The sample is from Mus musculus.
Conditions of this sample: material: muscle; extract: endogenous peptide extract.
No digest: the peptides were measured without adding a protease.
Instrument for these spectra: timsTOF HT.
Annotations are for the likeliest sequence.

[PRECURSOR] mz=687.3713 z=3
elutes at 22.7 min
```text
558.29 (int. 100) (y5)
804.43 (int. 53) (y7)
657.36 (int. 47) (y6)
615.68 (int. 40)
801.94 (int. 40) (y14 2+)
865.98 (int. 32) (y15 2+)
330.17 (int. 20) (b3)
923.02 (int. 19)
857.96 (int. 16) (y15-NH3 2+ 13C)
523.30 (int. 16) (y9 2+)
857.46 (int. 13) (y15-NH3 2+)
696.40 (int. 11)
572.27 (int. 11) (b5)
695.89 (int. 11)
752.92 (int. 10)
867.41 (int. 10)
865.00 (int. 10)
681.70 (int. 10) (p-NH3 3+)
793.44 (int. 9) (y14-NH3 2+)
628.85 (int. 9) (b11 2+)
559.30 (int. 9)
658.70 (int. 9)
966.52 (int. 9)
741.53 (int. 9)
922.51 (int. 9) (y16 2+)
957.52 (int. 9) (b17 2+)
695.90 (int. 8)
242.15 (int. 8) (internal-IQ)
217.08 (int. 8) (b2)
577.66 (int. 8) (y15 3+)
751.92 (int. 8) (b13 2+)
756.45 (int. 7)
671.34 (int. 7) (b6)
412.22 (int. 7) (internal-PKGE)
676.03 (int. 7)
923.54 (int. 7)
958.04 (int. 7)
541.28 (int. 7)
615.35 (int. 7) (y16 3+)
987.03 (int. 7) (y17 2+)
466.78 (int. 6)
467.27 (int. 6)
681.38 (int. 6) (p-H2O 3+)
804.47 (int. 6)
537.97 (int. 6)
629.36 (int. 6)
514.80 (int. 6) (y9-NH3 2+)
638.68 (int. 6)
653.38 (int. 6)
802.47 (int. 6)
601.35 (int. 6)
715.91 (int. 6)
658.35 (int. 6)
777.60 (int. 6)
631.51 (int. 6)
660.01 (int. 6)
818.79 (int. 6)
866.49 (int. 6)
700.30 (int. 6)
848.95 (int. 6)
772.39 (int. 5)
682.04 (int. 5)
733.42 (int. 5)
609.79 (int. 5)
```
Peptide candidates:
1. SEIQNVKSELKFVPKGEQ (confident)
Modifications: none
Elemental formula: C91H150N24O30
Calculated monoisotopic mass: 2059.0950 Da
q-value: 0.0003
Observed mass: 2059.092 Da
Order not shown by the fragments: K7-E9, L10-K11, P14-E17